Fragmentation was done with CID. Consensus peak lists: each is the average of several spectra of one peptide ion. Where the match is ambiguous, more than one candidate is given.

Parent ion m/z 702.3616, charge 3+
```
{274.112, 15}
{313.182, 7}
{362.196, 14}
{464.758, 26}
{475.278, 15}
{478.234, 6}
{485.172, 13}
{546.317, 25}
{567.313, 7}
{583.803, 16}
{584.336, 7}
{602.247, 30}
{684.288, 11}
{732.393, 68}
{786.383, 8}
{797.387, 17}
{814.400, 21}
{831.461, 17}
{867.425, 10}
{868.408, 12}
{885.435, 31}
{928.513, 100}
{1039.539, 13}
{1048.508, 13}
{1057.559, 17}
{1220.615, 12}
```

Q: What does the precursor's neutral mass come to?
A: Taking the proton mass 1.00728 off the m/z and then multiplying by 3 gives 2104.063 Da.

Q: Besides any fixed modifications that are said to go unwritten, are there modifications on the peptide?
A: Negative.

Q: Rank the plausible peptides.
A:
1) DWSNVVLAYEPVWAIGTGK 0.99

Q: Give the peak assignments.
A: y4 362.196, y5 475.278, y6 546.317, y7 732.393, y8 831.461, y9 928.513, y9++ 464.758, y10 1057.559, y11 1220.615, b5 602.247, b7 814.400, b8 885.435, b9 1048.508, y10-H2O 1039.539, b4-H2O 485.172, b6-NH3 684.288, b8-H2O 867.425, b8-NH3 868.408, a2 274.112, internal-NVV 313.182, internal-PVWAI 567.313

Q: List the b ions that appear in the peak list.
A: b5, b7, b8 and b9.

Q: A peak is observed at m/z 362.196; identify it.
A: The signal at m/z 362.196 is annotated y4: the last 4 residues (GTGK), charge 1+.

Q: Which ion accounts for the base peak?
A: m/z 928.513: y9, the last 9 residues (PVWAIGTGK), charge 1+.

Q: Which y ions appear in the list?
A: y4, y5, y6, y7, y8, y9, y10 and y11.